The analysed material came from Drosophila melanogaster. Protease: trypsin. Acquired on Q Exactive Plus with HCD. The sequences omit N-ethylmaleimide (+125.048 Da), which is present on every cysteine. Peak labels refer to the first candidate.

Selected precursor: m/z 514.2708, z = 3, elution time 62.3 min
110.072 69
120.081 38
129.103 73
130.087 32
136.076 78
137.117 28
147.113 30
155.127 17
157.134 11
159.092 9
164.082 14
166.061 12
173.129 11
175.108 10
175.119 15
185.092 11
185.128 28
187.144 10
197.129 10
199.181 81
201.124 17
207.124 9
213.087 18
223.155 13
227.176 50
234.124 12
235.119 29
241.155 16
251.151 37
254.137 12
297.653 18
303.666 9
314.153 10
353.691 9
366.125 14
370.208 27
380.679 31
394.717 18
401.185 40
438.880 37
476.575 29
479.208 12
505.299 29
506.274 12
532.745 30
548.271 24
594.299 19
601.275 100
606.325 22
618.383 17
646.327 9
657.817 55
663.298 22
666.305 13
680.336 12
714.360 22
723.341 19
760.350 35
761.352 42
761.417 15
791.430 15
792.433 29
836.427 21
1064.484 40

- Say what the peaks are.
  y1 +R[Label:13C(6)15N(4)] 185.13; y3 +AN 370.21; y4²⁺ +H 254.14; y5 +S 594.30; y5²⁺ 297.65; y6 +E 723.34; y7 +I 836.43; y8 +C 1064.48; y8²⁺ 532.75; y9²⁺ +H 601.28; y9³⁺ 401.19; y10²⁺ +L 657.82; y10³⁺ 438.88; y11²⁺ +L 714.36; y11³⁺ 476.58; b2 +IL 227.18; a2 199.18; int(LHC) 479.21; imm. H 110.07

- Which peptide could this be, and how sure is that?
  ILLHCIESHANR[Label:13C(6)15N(4)] (near certain, 99%)